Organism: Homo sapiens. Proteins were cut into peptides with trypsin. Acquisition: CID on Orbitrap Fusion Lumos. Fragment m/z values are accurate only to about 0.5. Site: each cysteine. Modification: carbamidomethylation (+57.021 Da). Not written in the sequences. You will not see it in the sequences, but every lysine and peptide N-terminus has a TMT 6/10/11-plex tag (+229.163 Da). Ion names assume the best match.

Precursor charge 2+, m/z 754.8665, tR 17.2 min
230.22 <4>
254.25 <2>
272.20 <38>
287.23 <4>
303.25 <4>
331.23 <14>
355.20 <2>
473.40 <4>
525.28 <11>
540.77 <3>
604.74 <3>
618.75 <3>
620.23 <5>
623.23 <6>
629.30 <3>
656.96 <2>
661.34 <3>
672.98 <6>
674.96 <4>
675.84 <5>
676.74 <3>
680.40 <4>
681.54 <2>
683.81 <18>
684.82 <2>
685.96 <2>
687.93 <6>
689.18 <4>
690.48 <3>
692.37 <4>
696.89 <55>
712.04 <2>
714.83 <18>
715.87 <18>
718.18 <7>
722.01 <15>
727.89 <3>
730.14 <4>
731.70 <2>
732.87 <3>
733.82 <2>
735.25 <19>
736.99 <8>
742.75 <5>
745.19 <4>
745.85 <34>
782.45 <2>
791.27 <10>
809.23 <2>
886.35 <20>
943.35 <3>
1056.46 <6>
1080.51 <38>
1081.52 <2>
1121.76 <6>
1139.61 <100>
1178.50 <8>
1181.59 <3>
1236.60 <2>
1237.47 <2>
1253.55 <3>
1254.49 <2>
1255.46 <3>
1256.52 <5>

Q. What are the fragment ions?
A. 1139.61: b10-98, 1080.51: y11-98, 272.20: y2, 745.85: parent-18(2+), 886.35: b7, 735.25: y6-17, 331.23: b1, 525.28: y5-98, 1178.50: y11, 1056.46: b9, 623.23: y5, 303.25: a1, 943.35: b8, 629.30: b4, 782.45: y8-98, 355.20: y3-98, 1236.60: b11-98

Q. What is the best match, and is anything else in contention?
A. TPSNGAEGLT(+79.97)PR (near certain)

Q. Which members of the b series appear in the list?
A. b1, b4, b7, b8 and b9.